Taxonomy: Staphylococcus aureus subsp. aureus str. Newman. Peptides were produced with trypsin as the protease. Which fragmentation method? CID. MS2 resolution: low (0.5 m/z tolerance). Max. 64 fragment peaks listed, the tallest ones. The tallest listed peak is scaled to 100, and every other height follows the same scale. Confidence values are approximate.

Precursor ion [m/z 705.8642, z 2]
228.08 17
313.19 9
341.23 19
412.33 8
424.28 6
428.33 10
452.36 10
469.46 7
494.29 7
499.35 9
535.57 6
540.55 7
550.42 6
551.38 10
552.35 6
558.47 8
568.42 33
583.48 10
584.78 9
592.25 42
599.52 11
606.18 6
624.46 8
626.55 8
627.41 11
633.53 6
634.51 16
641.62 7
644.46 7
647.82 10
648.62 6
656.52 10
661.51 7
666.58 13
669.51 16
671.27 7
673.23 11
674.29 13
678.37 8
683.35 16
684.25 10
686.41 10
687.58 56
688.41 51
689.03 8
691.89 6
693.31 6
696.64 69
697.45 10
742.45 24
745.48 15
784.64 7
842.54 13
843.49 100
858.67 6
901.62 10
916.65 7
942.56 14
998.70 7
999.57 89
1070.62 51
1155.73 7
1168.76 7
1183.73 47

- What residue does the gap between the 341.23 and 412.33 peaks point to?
  The two peaks differ by 71.10; this matches alanine (A), residue mass 71.04.

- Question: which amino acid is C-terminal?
  Arginine (R).

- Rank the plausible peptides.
  1) VQLAGVTDQNEAR(+10) (99%)

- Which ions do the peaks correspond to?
  313.19: a3, 341.23: b3, 412.33: b4, 452.36: b5-NH3, 469.46: b5, 499.35: y4, 540.55: a6, 550.42: b6-H2O, 551.38: b6-NH3, 568.42: b6, 583.48: y11-H2O(2+), 592.25: y11(2+), 627.41: y5, 656.52: y12(2+), 669.51: b7, 696.64: prec-H2O(2+), 742.45: y6, 784.64: b8, 843.49: y7, 942.56: y8, 998.70: a10, 999.57: y9, 1070.62: y10, 1155.73: b11, 1183.73: y11

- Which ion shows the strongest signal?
  The ion y7 gives the peak at m/z 843.49; it corresponds to the last 7 residues (TDQNEAR), charge 1+.